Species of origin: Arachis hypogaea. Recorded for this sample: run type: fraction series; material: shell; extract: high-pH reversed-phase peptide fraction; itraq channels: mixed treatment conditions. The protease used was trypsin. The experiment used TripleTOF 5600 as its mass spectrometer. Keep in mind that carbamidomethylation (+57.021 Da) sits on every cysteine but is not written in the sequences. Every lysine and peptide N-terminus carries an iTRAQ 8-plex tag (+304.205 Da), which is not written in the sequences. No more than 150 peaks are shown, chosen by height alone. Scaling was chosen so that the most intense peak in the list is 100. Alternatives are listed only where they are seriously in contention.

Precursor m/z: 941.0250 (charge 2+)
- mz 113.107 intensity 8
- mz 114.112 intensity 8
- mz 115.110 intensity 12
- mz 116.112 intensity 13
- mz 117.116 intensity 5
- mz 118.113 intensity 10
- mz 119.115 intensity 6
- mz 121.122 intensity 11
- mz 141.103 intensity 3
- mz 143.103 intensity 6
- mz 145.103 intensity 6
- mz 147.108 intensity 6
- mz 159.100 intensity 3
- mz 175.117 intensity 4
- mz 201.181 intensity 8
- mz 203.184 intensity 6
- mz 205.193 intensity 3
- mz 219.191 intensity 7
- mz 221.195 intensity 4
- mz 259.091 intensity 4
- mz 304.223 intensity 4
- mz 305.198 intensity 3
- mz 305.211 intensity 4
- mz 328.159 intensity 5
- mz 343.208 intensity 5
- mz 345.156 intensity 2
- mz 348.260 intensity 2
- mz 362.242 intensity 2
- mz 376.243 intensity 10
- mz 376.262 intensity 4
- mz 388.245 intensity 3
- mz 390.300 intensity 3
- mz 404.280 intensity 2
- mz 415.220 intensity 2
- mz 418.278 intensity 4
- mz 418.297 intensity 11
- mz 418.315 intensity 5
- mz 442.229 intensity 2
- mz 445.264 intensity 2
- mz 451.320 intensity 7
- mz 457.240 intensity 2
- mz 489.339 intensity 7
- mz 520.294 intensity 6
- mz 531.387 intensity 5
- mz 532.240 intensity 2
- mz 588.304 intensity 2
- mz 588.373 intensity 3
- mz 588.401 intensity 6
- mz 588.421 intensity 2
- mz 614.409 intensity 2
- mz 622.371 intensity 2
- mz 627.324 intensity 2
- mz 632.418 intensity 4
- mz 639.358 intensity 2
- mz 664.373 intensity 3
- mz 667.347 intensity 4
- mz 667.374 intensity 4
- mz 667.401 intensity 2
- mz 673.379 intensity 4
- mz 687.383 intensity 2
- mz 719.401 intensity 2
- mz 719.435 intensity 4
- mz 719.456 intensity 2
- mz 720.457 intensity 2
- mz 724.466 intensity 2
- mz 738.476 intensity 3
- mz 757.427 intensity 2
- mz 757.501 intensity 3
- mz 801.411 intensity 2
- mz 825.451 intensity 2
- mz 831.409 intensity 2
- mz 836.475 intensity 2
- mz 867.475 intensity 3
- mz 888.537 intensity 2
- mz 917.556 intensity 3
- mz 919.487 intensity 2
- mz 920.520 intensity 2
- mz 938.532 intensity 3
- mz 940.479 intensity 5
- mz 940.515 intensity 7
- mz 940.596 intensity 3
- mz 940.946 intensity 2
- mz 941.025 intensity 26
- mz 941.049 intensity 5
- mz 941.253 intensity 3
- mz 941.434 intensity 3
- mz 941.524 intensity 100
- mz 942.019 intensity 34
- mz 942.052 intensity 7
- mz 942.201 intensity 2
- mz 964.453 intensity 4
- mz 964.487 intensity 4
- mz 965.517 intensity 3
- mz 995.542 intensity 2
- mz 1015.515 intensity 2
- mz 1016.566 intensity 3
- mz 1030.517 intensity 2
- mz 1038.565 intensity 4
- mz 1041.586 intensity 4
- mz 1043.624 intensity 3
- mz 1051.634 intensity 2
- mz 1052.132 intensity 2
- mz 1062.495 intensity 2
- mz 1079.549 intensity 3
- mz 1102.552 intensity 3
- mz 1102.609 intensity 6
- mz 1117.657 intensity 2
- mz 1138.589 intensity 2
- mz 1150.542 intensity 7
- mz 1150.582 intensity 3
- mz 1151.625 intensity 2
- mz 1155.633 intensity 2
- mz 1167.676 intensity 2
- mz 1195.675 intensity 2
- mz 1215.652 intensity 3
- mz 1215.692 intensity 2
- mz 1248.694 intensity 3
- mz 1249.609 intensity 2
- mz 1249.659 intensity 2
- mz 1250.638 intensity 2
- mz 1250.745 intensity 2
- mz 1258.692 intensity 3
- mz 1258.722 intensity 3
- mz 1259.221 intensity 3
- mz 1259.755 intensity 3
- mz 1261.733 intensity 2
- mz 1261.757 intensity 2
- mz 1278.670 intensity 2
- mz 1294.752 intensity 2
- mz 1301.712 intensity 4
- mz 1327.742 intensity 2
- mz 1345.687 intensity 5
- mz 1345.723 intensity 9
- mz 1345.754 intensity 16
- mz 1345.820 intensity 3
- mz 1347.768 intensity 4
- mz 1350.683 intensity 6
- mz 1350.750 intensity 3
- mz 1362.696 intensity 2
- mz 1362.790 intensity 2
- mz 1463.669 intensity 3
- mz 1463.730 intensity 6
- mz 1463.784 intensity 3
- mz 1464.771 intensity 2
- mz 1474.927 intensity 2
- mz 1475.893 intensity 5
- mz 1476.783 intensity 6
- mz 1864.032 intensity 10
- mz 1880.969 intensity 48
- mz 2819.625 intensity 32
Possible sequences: {"LLTVADYNLEAAQR": 0.90}
Formula: C76[13C]7H137N22[15N]O26 | Theoretical neutral mass: 1880.0310 Da | Precursor error: +2.3 ppm | Share of listed intensity explained: 17% | Cleavages seen: 8 of 13 | Protein match: Clp ATPase C-terminal domain-containing protein (Ahy_A08g038004, A0A445BSD6) | Observed mass: 1880.035 Da | Order taken from the database: A5-D6, L9-Q13
Annotation: 175.117 y_1 | 687.383 y_6 | 801.411 y_7 | 964.487 y_8 | 1150.542 y_10 | 1249.609 y_11 | 1350.683 y_12 | 1463.730 y_13 | 418.297 b_1 | 531.387 b_2 | 632.418 b_3 | 917.556 b_6 | 1062.495 y_9-NH3 | 614.409 b_3-H2O | 390.300 a_1 | 305.211 tag ion | 113.107 reporter ion | 114.112 reporter ion | 115.110 reporter ion | 116.112 reporter ion | 117.116 reporter ion | 118.113 reporter ion | 119.115 reporter ion | 121.122 reporter ion